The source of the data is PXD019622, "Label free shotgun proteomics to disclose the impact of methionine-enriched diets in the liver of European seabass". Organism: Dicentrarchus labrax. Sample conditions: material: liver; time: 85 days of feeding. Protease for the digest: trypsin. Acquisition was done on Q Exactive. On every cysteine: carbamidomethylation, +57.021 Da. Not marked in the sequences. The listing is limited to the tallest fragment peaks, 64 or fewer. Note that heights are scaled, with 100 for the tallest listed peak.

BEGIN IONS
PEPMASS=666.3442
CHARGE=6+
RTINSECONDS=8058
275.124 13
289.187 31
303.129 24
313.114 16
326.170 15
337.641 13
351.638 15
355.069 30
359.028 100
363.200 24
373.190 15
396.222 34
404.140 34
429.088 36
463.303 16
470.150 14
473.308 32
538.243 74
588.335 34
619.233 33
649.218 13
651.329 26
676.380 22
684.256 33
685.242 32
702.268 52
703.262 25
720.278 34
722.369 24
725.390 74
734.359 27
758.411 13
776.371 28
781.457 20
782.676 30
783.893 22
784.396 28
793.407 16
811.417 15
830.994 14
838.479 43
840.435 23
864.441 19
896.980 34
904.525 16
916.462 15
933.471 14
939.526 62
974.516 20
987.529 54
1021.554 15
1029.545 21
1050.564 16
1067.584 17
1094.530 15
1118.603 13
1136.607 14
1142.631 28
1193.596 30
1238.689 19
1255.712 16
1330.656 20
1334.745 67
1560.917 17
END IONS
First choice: SQSSNDTFPTAMHIAAATEVHHVLLPGLQTLHDALAAK (90%)
Molecular formula: C175H278N50O55S
Calculated monoisotopic mass: 3992.0214 Da
Share of listed intensity explained: 43%
Cleavages seen: 13 of 37
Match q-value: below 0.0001
Species: Dicentrarchus labrax
Order taken from the database: S1-S3, S4-D6, F8-I14, A15-V23, P26-L28, A34-L35, A36-K38
Annotated peaks:
289.187,y3
473.308,y5
588.335,y6
725.390,y7
363.200,y7++
838.479,y8
939.526,y9
1067.584,y10
1334.745,y13
1560.917,y15
1238.689,y24++
303.129,b3
619.233,b6
720.278,b7
1050.564,y10-NH3
702.268,b7-H2O
396.222,int(PGLQ)
404.140,int(SSND)
463.303,int(HVLL)
538.243,int(PTAMH)
651.329,int(PTAMHI)